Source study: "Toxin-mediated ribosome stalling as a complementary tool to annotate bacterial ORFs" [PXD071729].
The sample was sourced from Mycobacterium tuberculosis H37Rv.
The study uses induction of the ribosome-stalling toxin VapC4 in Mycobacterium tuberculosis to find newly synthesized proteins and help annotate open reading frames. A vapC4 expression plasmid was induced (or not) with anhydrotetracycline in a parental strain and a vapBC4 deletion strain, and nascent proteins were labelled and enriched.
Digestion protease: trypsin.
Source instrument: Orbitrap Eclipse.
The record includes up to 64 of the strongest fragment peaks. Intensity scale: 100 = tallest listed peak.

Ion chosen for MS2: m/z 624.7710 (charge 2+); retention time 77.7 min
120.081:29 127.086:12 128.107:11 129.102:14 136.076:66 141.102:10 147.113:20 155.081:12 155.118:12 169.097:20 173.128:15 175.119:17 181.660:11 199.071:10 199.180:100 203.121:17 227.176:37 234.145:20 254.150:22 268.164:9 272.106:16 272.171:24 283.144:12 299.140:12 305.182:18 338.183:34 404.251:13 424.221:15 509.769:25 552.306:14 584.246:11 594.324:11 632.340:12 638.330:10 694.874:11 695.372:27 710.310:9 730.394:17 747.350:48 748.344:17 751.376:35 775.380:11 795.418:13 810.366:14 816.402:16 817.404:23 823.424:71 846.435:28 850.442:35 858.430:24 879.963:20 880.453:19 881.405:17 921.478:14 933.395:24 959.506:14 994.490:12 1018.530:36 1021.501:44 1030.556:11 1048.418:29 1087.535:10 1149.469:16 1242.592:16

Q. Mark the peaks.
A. 175.119 is y_1 | 338.183 is y_2 | 584.246 is y_4 | 933.395 is y_6 | 1048.418 is y_7 | 1149.469 is y_8 | 173.128 is a_2 | 136.076 is imm Y

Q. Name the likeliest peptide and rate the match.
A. VTDWYMDYR (very high)
Looks chimeric with: ILYYTGINYK, charge 2, m/z 624.34; its peaks: 147.113 is y_1 | 227.176 is b_2 | 424.221 is y_3 | 594.324 is y_5 | 695.372 is y_6 | 858.430 is y_7 | 1021.501 is y_8